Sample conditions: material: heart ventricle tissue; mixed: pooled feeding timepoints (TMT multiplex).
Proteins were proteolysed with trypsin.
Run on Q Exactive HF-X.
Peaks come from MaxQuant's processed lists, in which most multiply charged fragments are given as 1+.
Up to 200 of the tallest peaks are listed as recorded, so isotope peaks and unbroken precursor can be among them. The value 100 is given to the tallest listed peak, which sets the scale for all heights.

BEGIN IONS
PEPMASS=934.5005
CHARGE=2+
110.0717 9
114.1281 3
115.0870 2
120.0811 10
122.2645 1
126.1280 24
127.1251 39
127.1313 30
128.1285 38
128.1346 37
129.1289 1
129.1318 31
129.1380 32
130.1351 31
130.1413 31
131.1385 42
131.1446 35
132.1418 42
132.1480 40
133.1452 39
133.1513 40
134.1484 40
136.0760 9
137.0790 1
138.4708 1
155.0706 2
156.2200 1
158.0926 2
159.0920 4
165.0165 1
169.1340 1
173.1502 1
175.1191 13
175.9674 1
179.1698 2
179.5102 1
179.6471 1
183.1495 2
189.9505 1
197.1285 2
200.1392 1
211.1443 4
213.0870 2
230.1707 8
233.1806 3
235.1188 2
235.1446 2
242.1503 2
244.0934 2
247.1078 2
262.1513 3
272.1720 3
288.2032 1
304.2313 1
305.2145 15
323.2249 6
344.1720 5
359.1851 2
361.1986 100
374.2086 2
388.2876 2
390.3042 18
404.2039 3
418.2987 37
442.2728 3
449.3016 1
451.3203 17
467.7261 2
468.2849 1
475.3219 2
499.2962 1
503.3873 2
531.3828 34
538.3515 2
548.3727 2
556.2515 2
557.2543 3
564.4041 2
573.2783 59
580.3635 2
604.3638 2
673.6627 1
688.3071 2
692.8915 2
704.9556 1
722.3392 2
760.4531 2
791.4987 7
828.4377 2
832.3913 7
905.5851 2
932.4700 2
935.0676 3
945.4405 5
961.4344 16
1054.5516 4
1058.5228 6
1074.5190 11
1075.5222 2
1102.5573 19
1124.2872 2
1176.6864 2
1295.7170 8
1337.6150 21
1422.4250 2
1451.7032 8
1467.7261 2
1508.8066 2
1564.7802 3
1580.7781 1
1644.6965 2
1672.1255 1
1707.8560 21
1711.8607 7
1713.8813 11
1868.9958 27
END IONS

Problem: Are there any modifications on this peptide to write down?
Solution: Yes, it carries a TMTpro tag on the N-terminus.

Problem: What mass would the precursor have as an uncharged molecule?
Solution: Neutral mass: 1866.986 Da; formula: (m/z − 1.00728) × 2.

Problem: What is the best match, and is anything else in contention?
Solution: [TMTpro]-ILPYIFEDPDWR
Chance of being right: 0.99

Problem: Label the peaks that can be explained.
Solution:
- F immonium, 120.08
- reporter, 126.13
- reporter, 127.13
- reporter, 127.13
- reporter, 128.13
- reporter, 128.13
- reporter, 129.13
- reporter, 129.13
- reporter, 129.14
- reporter, 130.14
- reporter, 130.14
- reporter, 131.14
- reporter, 131.14
- reporter, 132.14
- reporter, 132.15
- reporter, 133.15
- reporter, 133.15
- reporter, 134.15
- Y immonium, 136.08
- Y immonium 13C, 137.08
- y1-NH3, 158.09
- W immonium, 159.09
- y1, 175.12
- LP-CO internal, 183.15
- LP internal, 211.14
- DP internal, 213.09
- cleaved tag, 305.21
- y2-NH3, 344.17
- y2, 361.20
- LPY internal, 374.21
- a1, 390.30
- b1, 418.30
- a2, 503.39
- b2, 531.38
- y4-NH3, 556.25
- y4, 573.28
- y5, 688.31
- b4, 791.50
- b8, 1295.72
- y10, 1337.62

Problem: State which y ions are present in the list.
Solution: y1, y2, y4, y5 and y10.

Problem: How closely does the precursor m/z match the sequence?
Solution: The calculated m/z comes out at 934.4993, for an error of +1.3 ppm.